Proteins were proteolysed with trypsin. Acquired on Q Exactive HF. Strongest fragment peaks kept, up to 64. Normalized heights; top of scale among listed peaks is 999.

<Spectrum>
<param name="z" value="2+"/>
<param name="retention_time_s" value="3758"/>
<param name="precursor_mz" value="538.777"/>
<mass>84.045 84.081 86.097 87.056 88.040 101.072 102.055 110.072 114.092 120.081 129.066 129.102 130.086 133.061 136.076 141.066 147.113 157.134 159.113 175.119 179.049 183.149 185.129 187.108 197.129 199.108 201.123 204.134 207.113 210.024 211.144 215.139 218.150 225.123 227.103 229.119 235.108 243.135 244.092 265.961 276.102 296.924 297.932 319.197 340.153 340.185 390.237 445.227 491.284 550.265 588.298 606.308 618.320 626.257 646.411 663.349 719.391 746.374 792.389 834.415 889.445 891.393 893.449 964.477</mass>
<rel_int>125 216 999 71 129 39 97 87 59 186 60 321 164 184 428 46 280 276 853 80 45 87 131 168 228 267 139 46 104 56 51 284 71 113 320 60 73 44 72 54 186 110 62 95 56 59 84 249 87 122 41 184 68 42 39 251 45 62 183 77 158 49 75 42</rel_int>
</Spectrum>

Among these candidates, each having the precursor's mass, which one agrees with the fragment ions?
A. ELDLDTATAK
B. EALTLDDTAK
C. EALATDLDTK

Choice A, ELDLDTATAK.

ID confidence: secure
Fragment matches:
m/z 84.045: Imm-E-18
m/z 84.081: Imm-K-17
m/z 86.097: Imm-L/I
m/z 88.040: Imm-D
m/z 102.055: a1
m/z 129.102: y1-18
m/z 130.086: y1-17
m/z 147.113: y1
m/z 201.123: y2-17
m/z 215.139: a2
m/z 218.150: y2
m/z 225.123: b2-18
m/z 243.135: b2
m/z 319.197: y3
m/z 340.153: b3-18
m/z 390.237: y4
m/z 491.284: y5
m/z 588.298: y6-18
m/z 606.308: y6
m/z 719.391: y7
m/z 834.415: y8